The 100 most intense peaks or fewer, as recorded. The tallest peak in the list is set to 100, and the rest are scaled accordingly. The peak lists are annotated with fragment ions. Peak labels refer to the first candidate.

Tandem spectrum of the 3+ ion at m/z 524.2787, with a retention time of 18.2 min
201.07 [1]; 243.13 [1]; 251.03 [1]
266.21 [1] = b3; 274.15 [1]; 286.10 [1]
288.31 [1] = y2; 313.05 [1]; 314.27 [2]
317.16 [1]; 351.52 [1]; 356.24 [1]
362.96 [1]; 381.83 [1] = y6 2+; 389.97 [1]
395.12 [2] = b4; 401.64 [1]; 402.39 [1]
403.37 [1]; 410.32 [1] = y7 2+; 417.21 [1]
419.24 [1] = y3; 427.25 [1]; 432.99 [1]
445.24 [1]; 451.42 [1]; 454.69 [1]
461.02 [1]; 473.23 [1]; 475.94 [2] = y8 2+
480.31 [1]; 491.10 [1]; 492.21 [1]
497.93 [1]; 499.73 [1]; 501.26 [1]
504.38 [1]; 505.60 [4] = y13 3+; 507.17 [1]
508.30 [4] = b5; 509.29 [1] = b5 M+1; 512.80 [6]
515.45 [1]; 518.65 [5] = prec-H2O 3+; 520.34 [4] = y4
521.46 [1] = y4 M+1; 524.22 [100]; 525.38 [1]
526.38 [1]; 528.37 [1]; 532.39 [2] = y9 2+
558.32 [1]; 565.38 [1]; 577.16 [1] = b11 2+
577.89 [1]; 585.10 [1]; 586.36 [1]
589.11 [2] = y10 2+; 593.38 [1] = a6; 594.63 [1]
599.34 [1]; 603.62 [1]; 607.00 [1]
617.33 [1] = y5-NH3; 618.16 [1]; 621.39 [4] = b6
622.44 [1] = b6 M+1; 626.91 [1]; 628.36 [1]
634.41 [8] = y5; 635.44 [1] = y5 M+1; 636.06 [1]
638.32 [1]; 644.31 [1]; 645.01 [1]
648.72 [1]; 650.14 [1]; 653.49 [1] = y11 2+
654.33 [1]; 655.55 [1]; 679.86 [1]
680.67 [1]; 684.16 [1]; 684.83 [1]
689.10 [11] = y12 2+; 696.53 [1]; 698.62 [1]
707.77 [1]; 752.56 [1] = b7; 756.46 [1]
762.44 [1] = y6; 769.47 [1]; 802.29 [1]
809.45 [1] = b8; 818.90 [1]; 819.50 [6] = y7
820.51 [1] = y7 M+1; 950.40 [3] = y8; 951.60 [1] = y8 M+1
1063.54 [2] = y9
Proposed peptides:
* GHAEILMGKNTMIR: very strong
Chemical formula: C66H115N21O19S2
Calculated mass: 1569.8120 Da
Mass error: +1.5 ppm
Matched intensity: 34%
Cleavages seen: 12 of 13
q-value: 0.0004
Protein: Large ribosomal subunit protein uL10 (rplp-0, Q93572)
Position in protein: 49-62
Residues whose order the peaks leave open: I13-R14

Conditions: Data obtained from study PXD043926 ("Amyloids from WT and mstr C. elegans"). Taxonomy: Caenorhabditis elegans. Recorded for this sample: strain: N2; genotype: wild type; material: whole worms; time: young adult; extract: amyloid enrichment (water-recovered, NaCl-precipitated insoluble fraction). Proteolysis was carried out with trypsin. The spectra come from Orbitrap Fusion Lumos, and fragmentation was by HCD. Expect fragment mass errors of up to 0.5 m/z.